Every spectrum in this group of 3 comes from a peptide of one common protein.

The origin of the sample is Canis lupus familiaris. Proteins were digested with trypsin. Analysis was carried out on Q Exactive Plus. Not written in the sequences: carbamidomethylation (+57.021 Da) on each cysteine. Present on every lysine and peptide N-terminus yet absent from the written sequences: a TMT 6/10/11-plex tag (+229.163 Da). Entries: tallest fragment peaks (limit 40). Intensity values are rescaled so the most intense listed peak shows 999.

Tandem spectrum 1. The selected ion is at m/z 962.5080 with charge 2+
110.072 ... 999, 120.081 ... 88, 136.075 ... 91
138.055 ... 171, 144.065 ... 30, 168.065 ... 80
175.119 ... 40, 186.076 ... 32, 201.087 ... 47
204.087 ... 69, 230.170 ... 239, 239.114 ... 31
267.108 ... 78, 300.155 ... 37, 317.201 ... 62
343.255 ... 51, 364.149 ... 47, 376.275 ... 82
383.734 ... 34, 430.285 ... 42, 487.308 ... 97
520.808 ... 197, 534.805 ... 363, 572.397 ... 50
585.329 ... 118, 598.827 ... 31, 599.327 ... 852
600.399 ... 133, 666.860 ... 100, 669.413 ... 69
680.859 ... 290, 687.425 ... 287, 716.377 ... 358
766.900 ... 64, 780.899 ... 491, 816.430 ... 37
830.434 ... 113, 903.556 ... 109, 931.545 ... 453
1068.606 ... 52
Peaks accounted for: immonium H = 110.07, b_9++ = 599.33, b_12++ = 780.90, b_7 = 931.55, b_8++ = 534.81, b_11++ = 716.38, b_10++ = 680.86, b_5 = 687.43, intact tag = 230.17, b_13++ = 830.43, a_7 = 903.56, b_3 = 487.31, immonium Y = 136.08, immonium F = 120.08, int(HE) = 267.11, b_5-H2O = 669.41, b_1 = 317.20, b_8 = 1068.61, int(AE) = 201.09, int(EYA) = 364.15, b_2 = 430.29, int(AEV) = 300.16, int(HE-CO) = 239.11
Match: SLGISPFHEYAEVVF [99%]

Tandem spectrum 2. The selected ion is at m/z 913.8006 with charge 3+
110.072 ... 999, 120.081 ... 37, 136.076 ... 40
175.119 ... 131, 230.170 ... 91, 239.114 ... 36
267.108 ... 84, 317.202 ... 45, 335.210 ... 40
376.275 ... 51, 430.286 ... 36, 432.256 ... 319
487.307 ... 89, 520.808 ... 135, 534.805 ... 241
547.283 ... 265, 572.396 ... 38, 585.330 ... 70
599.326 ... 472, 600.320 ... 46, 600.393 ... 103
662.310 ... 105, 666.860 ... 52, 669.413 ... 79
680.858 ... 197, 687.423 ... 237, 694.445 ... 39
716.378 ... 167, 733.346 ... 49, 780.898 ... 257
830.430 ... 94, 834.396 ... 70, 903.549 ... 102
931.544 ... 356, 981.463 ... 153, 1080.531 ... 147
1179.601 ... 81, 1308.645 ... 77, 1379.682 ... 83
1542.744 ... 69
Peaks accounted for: immonium H = 110.07, b_9++ = 599.33, b_7 = 931.54, y_4 = 432.26, y_5 = 547.28, b_12++ = 780.90, b_8++ = 534.81, b_5 = 687.42, b_10++ = 680.86, b_11++ = 716.38, y_9 = 981.46, y_10 = 1080.53, y_1 = 175.12, y_6 = 662.31, b_4 = 600.39, a_7 = 903.55, b_13++ = 830.43, intact tag = 230.17, b_3 = 487.31, int(HE) = 267.11, y_13 = 1379.68, y_11 = 1179.60, b_5-H2O = 669.41, y_12 = 1308.65, y_8 = 834.40, y_14 = 1542.74, y_7 = 733.35, b_1 = 317.20, immonium Y = 136.08, a_4 = 572.40, immonium F = 120.08, int(HE-CO) = 239.11, b_2 = 430.29
Match: SLGISPFHEYAEVVFTAN(+0.98)DSGLR [99%]

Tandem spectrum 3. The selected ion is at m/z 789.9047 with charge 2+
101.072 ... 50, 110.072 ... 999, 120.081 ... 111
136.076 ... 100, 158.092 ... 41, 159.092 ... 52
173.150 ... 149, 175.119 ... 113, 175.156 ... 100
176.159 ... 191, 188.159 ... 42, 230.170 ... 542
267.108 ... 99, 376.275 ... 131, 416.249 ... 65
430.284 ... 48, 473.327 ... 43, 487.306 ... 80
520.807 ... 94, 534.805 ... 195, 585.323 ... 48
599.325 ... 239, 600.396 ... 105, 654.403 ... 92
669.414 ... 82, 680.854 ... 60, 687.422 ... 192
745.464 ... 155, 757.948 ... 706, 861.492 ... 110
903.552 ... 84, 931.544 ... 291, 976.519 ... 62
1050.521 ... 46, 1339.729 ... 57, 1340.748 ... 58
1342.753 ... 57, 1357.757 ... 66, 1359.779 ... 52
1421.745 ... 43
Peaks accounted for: immonium H = 110.07, intact tag = 230.17, b_7 = 931.54, b_9++ = 599.33, b_8++ = 534.81, b_5 = 687.42, immonium F = 120.08, b_4 = 600.40, immonium Y = 136.08, int(HE) = 267.11, a_7 = 903.55, b_5-H2O = 669.41, b_3 = 487.31, b_10++ = 680.85, b_2 = 430.28
Match: SLGISPFHEYAE [99%]

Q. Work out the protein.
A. Transthyretin (TTR, A0A8C0YWX6).

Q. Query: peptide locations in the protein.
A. SLGISPFHEYAE (101-112), SLGISPFHEYAEVVF (101-115), SLGISPFHEYAEVVFTANDSGLR (101-123).

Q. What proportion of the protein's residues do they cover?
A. covered=23; length=147 residues; coverage=16%